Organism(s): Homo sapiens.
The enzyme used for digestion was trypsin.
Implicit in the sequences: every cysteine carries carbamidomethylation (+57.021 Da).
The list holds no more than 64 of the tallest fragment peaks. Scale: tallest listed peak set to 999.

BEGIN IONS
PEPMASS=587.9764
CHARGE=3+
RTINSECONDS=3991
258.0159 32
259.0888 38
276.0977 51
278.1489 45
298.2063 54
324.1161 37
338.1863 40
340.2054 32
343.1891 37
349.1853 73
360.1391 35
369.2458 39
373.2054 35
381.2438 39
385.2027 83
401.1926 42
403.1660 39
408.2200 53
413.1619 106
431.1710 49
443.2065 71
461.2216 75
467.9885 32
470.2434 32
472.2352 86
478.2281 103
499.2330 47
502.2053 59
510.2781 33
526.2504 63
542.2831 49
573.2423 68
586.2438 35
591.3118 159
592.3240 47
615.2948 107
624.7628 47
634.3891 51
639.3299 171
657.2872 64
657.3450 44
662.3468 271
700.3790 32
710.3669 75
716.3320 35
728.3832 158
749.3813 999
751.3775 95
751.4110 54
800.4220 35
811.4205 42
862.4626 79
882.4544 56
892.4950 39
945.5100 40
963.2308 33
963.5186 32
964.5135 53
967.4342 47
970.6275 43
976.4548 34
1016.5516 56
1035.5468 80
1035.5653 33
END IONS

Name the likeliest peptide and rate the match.
LLAEETAATISAIEAMK [high]

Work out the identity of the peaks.
749.38 = y7+; 662.35 = y6+; 639.33 = b6-H2O+; 591.31 = y5+; 728.38 = b7+; 478.23 = y4+; 385.20 = internal-AIEA; 862.46 = y8+; 710.37 = b7-H2O+; 349.19 = y3+; 443.21 = internal-LAEE; 882.45 = b9-H2O+; 1016.55 = y10-H2O+; 298.21 = b3+; 431.17 = internal-AEET; 278.15 = y2+; 657.35 = b6+; 945.51 = y9-H2O+; 259.09 = internal-EE; 360.14 = internal-EET; 373.21 = internal-ATIS; 963.52 = y9+; 700.38 = a7+